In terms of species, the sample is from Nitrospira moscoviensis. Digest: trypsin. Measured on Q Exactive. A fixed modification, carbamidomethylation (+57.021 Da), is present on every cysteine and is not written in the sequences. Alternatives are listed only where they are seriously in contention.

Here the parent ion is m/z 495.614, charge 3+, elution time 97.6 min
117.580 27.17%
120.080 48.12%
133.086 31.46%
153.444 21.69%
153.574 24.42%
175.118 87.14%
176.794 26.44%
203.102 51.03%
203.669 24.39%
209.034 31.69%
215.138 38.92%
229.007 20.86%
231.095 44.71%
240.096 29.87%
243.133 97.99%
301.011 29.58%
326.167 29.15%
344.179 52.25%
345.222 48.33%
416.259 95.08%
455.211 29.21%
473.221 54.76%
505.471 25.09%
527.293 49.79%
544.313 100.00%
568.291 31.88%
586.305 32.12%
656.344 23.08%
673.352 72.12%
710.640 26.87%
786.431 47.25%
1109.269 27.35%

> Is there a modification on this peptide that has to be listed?
No, none.

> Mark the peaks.
175.118 [y1 +R]; 345.222 [y3 +GI]; 416.259 [y4 +A]; 544.313 [y5 +Q]; 673.352 [y6 +E]; 231.095 [b2 +TE]; 344.179 [b3 +I]; 473.221 [b4 +E]; 586.305 [b5 +L]; 527.293 [y5-NH3]; 326.167 [b3-H2O]; 455.211 [b4-H2O]; 568.291 [b5-H2O]; 203.102 [a2]; 215.138 [EI-CO internal]; 243.133 [EI internal]

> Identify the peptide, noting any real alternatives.
TEIELILEQAGIR
Assignment confidence: 99%

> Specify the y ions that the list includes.
y1, y3, y4, y5 and y6.

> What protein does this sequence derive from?
Putative beta-phosphoglucomutase (NITMOv2_1428, A0A0K2GA83), residues 115 to 127.

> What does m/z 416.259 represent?
It is y4 at m/z 416.259: the last 4 residues (AGIR), charge 1+.

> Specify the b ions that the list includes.
b2, b3, b4 and b5.